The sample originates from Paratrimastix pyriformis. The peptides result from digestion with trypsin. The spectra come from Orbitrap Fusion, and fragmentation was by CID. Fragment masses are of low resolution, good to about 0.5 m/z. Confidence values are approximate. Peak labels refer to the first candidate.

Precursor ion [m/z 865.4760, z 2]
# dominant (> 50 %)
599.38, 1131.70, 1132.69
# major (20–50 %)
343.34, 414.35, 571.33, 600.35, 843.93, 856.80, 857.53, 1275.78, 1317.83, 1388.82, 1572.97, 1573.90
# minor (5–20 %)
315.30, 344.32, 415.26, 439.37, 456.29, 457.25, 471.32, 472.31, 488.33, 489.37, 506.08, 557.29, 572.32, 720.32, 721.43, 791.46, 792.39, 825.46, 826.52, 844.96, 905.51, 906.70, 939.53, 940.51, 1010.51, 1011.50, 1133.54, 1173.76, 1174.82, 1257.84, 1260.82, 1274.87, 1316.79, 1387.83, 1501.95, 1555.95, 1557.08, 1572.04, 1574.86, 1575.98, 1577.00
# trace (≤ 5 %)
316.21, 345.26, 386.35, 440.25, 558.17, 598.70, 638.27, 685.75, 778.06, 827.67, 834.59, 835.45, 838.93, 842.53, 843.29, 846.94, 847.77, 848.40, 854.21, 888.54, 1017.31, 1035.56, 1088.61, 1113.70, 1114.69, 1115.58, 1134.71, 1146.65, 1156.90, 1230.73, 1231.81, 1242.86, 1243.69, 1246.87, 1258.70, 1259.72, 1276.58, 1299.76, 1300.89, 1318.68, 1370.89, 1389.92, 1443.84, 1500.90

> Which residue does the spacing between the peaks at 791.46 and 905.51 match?
The gap amounts to 114.05; the matching residue is asparagine (N) at residue mass 114.04.

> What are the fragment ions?
456.29 (y4), 720.32 (y6), 791.46 (y7), 905.51 (y8), 1131.70 (y10), 1259.72 (y11), 1316.79 (y12), 1387.83 (y13), 343.34 (b1), 414.35 (b2), 471.32 (b3), 599.38 (b4), 825.46 (b6), 939.53 (b7), 1010.51 (b8), 1173.76 (b9), 1274.87 (b10), 1555.95 (b13), 439.37 (y4-NH3), 888.54 (y8-NH3), 1113.70 (y10-H2O), 1114.69 (y10-NH3), 1299.76 (y12-NH3), 315.30 (a1), 386.35 (a2), 571.33 (a4), 856.80 (precursor-H2O++), 440.25 (y4-NH3 13C), 457.25 (y4 13C), 472.31 (b3 13C), 600.35 (b4 13C), 826.52 (b6 13C), 1115.58 (y10-NH3 13C), 1300.89 (y12-NH3 13C)

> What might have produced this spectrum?
(tmt)-LAGQPENAYTPALR, very strong

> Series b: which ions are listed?
b1, b2, b3, b4, b6, b7, b8, b9, b10 and b13.

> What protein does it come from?
Uncharacterized protein (PAPYR_310, A0ABQ8UVD8), residues 318 to 331.

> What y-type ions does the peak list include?
y4, y6, y7, y8, y10, y11, y12 and y13.

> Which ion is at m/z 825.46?
The m/z 825.46 peak is b6, meaning the first 6 residues (LAGQPE), charge 1+.